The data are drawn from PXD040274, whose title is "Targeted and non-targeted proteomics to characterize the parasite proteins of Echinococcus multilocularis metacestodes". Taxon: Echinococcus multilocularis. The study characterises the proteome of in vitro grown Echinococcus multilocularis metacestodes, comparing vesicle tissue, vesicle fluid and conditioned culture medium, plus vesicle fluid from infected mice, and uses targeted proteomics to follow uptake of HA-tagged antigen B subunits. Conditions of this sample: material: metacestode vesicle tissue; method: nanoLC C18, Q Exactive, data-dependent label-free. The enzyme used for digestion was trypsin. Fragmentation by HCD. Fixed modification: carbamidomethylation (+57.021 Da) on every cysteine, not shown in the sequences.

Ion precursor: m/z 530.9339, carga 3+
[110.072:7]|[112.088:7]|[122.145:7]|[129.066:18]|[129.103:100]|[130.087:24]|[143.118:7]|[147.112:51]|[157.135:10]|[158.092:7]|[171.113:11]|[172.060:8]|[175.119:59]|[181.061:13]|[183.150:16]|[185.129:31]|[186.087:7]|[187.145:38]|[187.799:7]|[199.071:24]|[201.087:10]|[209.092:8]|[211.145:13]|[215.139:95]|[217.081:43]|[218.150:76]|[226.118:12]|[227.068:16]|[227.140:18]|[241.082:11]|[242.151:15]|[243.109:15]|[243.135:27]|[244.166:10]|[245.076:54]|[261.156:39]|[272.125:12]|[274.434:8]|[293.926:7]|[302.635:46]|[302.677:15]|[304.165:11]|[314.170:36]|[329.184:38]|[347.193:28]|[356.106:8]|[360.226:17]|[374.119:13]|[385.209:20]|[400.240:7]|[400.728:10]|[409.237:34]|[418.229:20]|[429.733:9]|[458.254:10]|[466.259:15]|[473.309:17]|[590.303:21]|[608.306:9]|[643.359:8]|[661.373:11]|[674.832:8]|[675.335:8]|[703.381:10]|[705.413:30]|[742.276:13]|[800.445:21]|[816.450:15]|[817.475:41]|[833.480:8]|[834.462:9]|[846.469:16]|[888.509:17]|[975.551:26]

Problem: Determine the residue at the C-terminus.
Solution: Lysine, symbol K.

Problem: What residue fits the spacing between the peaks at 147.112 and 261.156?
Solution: The two peaks differ by 114.044; this matches asparagine (N), residue mass 114.043.

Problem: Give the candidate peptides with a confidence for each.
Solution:
  LEDEESASEKLVNK [confident, 99%]

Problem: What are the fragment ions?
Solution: 147.112 is y1 +K | 261.156 is y2 +N | 360.226 is y3 +V | 473.309 is y4 +L | 817.475 is y7 +SEK | 409.237 is y7++ | 888.509 is y8 +A | 975.551 is y9 +S | 674.832 is y12++ +DEE | 243.135 is b2 +LE | 129.103 is y1-H2O | 130.087 is y1-NH3 | 800.445 is y7-NH3 | 400.240 is y7-H2O++ | 400.728 is y7-NH3++ | 608.306 is y11-H2O++ | 215.139 is a2 | 356.106 is internal EDE-H2O | 374.119 is internal EDE | 675.335 is y12++ M+1

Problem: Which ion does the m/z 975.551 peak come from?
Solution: That's y9 at m/z 975.551, in other words the last 9 residues (SASEKLVNK), charge 1+.

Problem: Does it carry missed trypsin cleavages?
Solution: 1; cleavage was missed after K10.

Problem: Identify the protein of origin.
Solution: Hypothetical transcript (EmuJ_000097300, A0A087VYE7), residues 872 to 885.